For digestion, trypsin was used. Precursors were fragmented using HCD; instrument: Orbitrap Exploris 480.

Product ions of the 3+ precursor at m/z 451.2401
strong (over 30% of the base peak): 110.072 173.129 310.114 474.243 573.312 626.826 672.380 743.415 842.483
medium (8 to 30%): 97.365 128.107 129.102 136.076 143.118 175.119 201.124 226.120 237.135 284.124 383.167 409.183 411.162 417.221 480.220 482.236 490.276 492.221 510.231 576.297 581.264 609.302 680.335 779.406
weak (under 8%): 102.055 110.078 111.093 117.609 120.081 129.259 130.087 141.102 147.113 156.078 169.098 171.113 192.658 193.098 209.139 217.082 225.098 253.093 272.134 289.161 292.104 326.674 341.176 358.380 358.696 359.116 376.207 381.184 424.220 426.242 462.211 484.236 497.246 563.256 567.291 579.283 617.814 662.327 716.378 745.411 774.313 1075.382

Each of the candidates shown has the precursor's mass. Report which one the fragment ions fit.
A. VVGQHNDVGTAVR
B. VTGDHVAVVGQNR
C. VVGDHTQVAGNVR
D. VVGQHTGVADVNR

Choice B, VTGDHVAVVGQNR. b and y ions matched in the spectrum: 2 for A, 16 for B, 4 for C and 3 for D.

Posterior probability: 0.99
Ions assigned: [(110.072, "immonium H"), (143.118, "int(VA-CO)"), (171.113, "int(VA)"), (173.129, "a(2)+"), (175.119, "y(1)+"), (201.124, "b(2)+"), (209.139, "int(HV-CO)"), (225.098, "int(DH-CO)"), (237.135, "int(HV)"), (253.093, "int(DH)"), (272.134, "y(2)-NH3+"), (289.161, "y(2)+"), (310.114, "int(GDH)"), (409.183, "int(GDHV)"), (411.162, "int(TGDH)"), (417.221, "y(3)+"), (474.243, "y(4)+"), (482.236, "a(5)+"), (490.276, "y(9)++"), (492.221, "b(5)-H2O+"), (510.231, "b(5)+"), (567.291, "y(11)-H2O++"), (573.312, "y(5)+"), (576.297, "y(11)++"), (609.302, "b(6)+"), (617.814, "y(12)-H2O++"), (626.826, "y(12)++"), (662.327, "b(7)-H2O+"), (672.380, "y(6)+"), (680.335, "b(7)+"), (743.415, "y(7)+"), (779.406, "b(8)+"), (842.483, "y(8)+")]